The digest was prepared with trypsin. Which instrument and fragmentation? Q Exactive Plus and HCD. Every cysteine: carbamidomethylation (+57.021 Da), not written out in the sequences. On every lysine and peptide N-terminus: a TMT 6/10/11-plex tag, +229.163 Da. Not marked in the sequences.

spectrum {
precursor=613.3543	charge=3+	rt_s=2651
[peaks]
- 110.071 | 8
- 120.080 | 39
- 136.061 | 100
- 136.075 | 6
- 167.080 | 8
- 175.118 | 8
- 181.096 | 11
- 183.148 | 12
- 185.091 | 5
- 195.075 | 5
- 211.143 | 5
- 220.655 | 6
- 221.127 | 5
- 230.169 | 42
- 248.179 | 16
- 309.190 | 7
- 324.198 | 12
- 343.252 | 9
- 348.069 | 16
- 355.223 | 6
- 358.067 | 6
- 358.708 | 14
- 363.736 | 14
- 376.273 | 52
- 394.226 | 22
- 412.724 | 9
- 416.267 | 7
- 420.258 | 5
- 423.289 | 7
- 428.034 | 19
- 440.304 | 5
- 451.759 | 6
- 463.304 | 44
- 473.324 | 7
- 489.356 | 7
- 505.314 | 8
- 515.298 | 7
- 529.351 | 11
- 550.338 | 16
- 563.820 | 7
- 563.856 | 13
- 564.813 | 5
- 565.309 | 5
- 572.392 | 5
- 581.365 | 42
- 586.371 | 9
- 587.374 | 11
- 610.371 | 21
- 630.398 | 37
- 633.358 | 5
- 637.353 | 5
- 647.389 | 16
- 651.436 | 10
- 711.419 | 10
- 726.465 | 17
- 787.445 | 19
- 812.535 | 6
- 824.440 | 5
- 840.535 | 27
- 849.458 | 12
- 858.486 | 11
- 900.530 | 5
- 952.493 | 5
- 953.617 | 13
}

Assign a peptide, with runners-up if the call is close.
VSITPIIAS(+79.97)PSSK
Estimated probability: 99%

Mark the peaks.
y1 (376.273), y2 (463.304), cleaved tag (230.169), b4 (630.398), b6 (840.535), y6-98^2+ (394.226), y6-98 (787.445), y3 (550.338), y4 (647.389), y5-98^2+ (358.708), b7 (953.617), y4^2+ (324.198), b3 (529.351), b2 (416.267), a6 (812.535), y7-98 (900.530)

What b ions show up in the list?
b2, b3, b4, b6 and b7.

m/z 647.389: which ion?
The peak at m/z 647.389 comes from y4, that is, the last 4 residues (PSSK), charge 1+.

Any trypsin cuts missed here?
Zero missed sites.

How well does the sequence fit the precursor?
Compared with the calculated m/z (613.3529), the error amounts to +2.3 ppm.